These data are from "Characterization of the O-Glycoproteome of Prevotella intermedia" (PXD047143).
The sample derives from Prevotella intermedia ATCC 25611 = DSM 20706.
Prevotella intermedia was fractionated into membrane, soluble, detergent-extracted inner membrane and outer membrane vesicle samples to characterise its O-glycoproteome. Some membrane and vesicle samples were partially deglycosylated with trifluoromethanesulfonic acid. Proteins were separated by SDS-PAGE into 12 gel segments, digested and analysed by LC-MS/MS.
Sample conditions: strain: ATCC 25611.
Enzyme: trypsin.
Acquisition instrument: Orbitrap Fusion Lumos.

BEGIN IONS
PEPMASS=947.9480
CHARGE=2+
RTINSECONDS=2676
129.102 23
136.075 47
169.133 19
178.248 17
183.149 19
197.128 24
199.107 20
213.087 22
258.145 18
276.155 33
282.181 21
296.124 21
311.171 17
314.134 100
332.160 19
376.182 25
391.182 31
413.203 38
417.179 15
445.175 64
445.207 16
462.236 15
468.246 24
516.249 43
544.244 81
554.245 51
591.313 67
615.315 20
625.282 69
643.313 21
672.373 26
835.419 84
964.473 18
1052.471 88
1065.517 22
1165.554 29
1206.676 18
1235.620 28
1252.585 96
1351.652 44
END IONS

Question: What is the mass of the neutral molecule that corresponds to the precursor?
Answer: Take the m/z, subtract 1.00728, multiply what remains by 2, and you get 1893.881 Da.

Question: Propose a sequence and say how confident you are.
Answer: VPTDMVSIGC[+57.0215]PIAYDEK
Chance of being right: 99%
Also possible: -

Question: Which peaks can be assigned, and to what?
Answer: y1-H2O 129.10, imm(Y) 136.08, a2 169.13, b2 197.13, internal-PT 199.11, y2-H2O 258.15, y2 276.16, internal-PIA 282.18, internal-PTD-H2O 296.12, internal-PTD 314.13, y3 391.18, b4 413.20, internal-PTDM 445.18, a5 516.25, b5 544.24, y4 554.25, a6 615.32, y5 625.28, b6 643.31, y7 835.42, y9 1052.47, y10 1165.55, y11 1252.59, y12 1351.65

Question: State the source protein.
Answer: T9SS C-terminal target domain-containing protein (CTM59_08490, A0A2M8TJR0), residues 108 to 124 (other genes whose proteins hold it: 13).

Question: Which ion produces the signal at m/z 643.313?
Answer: The ion observed at m/z 643.313 is b6. It represents the first 6 residues (VPTDMV), charge 1+.